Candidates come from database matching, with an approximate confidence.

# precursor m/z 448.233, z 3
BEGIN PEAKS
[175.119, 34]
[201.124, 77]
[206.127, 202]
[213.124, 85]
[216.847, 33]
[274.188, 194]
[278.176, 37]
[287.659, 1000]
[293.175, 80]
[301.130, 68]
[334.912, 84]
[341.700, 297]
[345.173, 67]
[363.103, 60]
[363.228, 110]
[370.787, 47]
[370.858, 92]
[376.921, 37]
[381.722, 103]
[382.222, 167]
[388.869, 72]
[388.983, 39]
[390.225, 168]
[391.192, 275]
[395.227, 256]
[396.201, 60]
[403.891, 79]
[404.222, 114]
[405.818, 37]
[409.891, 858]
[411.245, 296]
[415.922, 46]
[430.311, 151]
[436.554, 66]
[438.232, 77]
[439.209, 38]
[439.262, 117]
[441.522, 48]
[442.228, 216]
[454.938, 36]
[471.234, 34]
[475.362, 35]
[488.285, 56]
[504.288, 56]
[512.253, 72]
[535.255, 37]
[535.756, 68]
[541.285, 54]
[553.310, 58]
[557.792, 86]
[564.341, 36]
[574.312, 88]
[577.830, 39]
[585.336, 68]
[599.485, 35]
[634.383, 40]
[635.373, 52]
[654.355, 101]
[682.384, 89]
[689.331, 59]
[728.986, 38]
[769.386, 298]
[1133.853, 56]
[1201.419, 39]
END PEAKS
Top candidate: DLRPATDYHVR - 99%
Calculated mass: 1341.6789 Da | Matched intensity: 49% | Bonds covered: 8 of 10 | Species: Homo sapiens | Measured neutral mass: 1341.677 Da
Peak assignments:
| m/z | ion |
|---|---|
| 175.119 | y(1) |
| 201.124 | a(2) |
| 206.127 | y(3)^2 |
| 274.188 | y(2) |
| 287.659 | y(4)^2 |
| 345.173 | y(5)^2 |
| 409.891 | y(10)^3 |
| 411.245 | y(3) |
| 442.228 | p-H2O^3 |
| 471.234 | y(8)-NH3^2 |
| 535.255 | b(9)^2 |
| 553.310 | b(5) |
| 557.792 | y(9)^2 |
| 574.312 | y(4) |
| 654.355 | b(6) |
| 689.331 | y(5) |
| 769.386 | b(7) |

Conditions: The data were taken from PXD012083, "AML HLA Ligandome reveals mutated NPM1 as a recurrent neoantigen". The sample was sourced from Homo sapiens. The sample: material: peripheral blood mononuclear cells; clinical group: acute myeloid leukemia; extract: HLA-bound peptides (immunoprecipitation). The workflow contained no protease digestion step. The peptide ions were fragmented by CID.